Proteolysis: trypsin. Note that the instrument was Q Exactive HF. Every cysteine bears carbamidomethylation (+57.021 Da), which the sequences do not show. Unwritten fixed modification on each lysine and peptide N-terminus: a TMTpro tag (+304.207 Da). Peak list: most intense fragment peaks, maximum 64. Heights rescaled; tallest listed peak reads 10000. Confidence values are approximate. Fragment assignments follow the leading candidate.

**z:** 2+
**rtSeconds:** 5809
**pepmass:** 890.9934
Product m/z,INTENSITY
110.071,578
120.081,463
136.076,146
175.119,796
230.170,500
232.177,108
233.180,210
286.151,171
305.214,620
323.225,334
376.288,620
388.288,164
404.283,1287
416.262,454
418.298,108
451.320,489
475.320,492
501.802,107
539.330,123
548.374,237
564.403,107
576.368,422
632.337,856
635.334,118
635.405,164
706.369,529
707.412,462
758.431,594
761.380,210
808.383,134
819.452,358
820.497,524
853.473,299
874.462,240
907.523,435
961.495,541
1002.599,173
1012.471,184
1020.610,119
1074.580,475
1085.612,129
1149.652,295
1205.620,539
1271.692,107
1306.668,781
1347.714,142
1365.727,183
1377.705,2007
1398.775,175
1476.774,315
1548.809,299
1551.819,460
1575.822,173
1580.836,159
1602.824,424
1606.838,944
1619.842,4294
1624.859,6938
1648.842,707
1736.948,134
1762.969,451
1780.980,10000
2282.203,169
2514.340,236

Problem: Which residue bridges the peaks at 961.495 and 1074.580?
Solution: The gap is 113.085, which matches leucine or isoleucine (L/I), residue mass 113.084.

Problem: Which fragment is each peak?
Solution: y1 175.12, y3 416.26, y5 632.34, y6 761.38, y7 874.46, y8 961.50, y9 1074.58, y10 1205.62, y11 1306.67, y12 1377.71, b1 404.28, b2 475.32, b3 576.37, b4 707.41, b5 820.50, b6 907.52, b7 1020.61, b8 1149.65, b10 1365.73, y2-NH3 286.15, b7-H2O 1002.60, b10-H2O 1347.71, a1 376.29, a3 548.37, parent 1780.98, whole tag 305.21

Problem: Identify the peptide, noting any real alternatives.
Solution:
1. VATMLSLESELQR (confidence 99%)

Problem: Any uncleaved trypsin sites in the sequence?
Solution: Count: 0.

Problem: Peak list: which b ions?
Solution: b1, b2, b3, b4, b5, b6, b7, b8 and b10.

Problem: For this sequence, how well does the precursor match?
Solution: Error in ppm: -0.2 (calculated m/z 890.9935).

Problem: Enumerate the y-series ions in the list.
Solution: y1, y3, y5, y6, y7, y8, y9, y10, y11 and y12.